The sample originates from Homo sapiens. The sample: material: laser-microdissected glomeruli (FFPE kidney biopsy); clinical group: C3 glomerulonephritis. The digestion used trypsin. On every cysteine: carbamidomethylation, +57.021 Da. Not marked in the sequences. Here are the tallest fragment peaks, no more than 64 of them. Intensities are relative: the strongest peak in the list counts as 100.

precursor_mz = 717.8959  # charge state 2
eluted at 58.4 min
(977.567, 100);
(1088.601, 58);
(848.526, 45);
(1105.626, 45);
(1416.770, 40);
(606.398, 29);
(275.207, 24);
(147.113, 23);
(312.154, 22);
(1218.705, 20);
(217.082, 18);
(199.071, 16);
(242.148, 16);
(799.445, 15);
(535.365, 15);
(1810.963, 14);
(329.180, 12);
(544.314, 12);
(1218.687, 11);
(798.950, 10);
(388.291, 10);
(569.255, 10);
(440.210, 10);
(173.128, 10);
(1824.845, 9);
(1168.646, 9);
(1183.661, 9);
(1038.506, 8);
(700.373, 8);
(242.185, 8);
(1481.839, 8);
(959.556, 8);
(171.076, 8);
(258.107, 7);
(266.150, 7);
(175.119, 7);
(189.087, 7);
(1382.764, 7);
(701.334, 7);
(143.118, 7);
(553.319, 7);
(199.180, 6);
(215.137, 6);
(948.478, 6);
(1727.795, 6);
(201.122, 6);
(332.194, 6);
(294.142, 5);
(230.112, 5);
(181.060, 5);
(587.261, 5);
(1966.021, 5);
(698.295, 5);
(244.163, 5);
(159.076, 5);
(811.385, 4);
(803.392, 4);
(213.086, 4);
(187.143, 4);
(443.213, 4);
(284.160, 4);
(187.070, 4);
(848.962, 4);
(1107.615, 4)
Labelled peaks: [(147.113, "y1"), (173.128, "int. SL-CO"), (189.087, "a2"), (199.071, "b2-H2O"), (201.122, "int. SL"), (217.082, "b2"), (230.112, "int. QE-CO"), (242.148, "int. LQ"), (242.185, "int. LK"), (258.107, "int. QE"), (275.207, "y2"), (312.154, "b3-H2O"), (329.180, "int. SLQ"), (332.194, "int. IAF"), (388.291, "y3"), (440.210, "b4-H2O"), (443.213, "int. EEIA"), (535.365, "y4"), (544.314, "y9-H2O++"), (553.319, "y9++"), (569.255, "b5-H2O"), (587.261, "b5"), (606.398, "y5"), (698.295, "b6-H2O"), (811.385, "b7-H2O"), (848.526, "y7"), (959.556, "y8-H2O"), (977.567, "y8"), (1088.601, "y9-NH3"), (1105.626, "y9"), (1218.705, "y10")]
Putative IDs:
* ESLQEEIAFLKK (99%)
Precursor error: +0.5 ppm | Matched intensity: 68% | Backbone bonds with an ion: 9 of 11 | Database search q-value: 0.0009 | Protein match: Vimentin (VIM, P08670) | Protein positions: 225-236 | Species: Homo sapiens | Neutral mass: 1433.777 Da | Cleavage: one end was not made by the enzyme | Residues the ladder does not order: E1-S2, E6-I7